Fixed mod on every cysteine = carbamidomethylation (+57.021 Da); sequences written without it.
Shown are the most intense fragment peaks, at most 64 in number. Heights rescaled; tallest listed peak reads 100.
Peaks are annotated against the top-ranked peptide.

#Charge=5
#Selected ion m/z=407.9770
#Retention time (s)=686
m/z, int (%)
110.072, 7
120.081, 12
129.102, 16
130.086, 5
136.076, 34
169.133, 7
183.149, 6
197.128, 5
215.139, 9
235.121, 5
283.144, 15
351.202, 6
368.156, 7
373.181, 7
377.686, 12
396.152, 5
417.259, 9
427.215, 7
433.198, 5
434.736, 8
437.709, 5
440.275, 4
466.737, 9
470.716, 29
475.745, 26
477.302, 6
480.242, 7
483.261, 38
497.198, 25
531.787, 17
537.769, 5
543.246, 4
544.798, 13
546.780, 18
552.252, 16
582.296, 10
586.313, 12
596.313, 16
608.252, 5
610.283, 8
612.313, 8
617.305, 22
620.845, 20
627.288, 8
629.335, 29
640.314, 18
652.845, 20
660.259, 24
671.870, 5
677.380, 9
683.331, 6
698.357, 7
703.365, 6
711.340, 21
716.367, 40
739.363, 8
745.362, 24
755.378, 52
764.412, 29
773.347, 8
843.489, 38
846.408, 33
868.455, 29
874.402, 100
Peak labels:
* 110.072 = imm(H)
* 120.081 = imm(F)
* 129.102 = y1-H2O
* 130.086 = y1-NH3
* 136.076 = imm(Y)
* 351.202 = y3
* 377.686 = y6^2
* 433.198 = y7-H2O^2
* 470.716 = y8^2
* 480.242 = y4
* 543.246 = y9-H2O^2
* 552.252 = y9^2
* 617.305 = y5
* 660.259 = b5
* 773.347 = b6
Proposed peptide: YTHEEICYGEHHEGFK
Match probability: 0.99
PTMs: only the fixed ones; Elemental formula: C90H122N24O29S; Mass error: -2.2 ppm; Bonds covered: 8 of 15; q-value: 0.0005; From protein: Uncharacterized protein (PPAR00522_LOCUS6734, A0A7S0YB30); Residues: 33-48; Measured neutral mass: 2034.849 Da

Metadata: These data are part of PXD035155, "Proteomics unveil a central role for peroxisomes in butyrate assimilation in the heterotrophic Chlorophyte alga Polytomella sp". Material from Polytomella sp. SAG 198.80 was analysed. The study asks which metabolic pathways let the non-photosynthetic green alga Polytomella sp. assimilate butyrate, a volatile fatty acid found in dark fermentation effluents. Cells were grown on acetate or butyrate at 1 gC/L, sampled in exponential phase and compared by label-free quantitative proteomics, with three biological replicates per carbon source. The proteins underwent trypsin digestion. Measured on Q Exactive HF.